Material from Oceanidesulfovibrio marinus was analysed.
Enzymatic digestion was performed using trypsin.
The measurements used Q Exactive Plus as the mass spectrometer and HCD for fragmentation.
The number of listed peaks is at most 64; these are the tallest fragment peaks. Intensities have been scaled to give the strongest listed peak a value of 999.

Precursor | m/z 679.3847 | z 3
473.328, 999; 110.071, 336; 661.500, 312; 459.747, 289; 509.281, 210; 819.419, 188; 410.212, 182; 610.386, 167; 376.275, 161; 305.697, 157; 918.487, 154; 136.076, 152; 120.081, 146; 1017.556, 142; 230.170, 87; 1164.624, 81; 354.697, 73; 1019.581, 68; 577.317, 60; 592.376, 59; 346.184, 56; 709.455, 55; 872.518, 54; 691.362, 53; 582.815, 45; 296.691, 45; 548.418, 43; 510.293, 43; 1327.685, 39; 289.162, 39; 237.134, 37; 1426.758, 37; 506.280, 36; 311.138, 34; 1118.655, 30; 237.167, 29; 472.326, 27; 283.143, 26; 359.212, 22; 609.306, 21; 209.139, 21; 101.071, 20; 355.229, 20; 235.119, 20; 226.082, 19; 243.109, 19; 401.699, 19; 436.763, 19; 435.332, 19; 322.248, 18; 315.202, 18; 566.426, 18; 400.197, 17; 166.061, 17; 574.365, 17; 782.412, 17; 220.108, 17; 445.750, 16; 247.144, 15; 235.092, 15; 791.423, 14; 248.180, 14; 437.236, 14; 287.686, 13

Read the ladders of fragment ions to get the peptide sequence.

Precursor neutral mass is 2035.132 Da (m/z 679.3847, charge state 3+).

The y series is read from the C-terminus and starts from water plus a proton (19.018):
y1 376.275: +357.257 = K(+229.16)
y2 473.328: +97.053 = P
y3 610.386: +137.058 = H
y4 709.455: +99.069 = V
y5 872.518: +163.063 = Y
y6 1019.581: +147.063 = F
y7 1118.655: +99.074 = V
What is left from the last y ion to MH+: 917.48 = an unread stretch

The b ions, taken from the N-terminus, build up from a proton (1.007):
b1 359.212: +358.205 = E with the terminal +229.16
b2 506.280: +147.068 = F
b3 577.317: +71.037 = A
b4 691.362: +114.045 = N
b5 819.419: +128.057 = Q
b6 918.487: +99.068 = V
b7 1017.556: +99.069 = V
b8 1164.624: +147.068 = F
b9 1327.685: +163.061 = Y
b10 1426.758: +99.073 = V
Mass difference, last b ion to MH+ minus H2O: 591.37 = an unread stretch

Assigned peptide [TMT6plex]-EFANQVVFYVHPK[TMT6plex], theoretical mass 2035.130 Da.

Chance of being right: 99%
Fragment assignments: [(101.071, "immonium Q"), (110.071, "immonium H"), (120.081, "immonium F"), (136.076, "immonium Y"), (209.139, "internal VH-CO"), (230.170, "whole tag"), (235.119, "internal HP"), (237.134, "internal VH"), (237.167, "y2++"), (243.109, "internal NQ"), (247.144, "internal VF"), (283.143, "internal FY-CO"), (305.697, "y3++"), (311.138, "internal FY"), (355.229, "y4++"), (359.212, "b1"), (376.275, "y1"), (400.197, "internal YVH"), (436.763, "y5++"), (473.328, "y2"), (506.280, "b2"), (510.293, "y6++"), (577.317, "b3"), (592.376, "y3-H2O"), (610.386, "y3"), (691.362, "b4"), (709.455, "y4"), (782.412, "b11++"), (791.423, "a5"), (819.419, "b5"), (872.518, "y5"), (918.487, "b6"), (1017.556, "b7"), (1019.581, "y6"), (1118.655, "y7"), (1164.624, "b8"), (1327.685, "b9"), (1426.758, "b10")]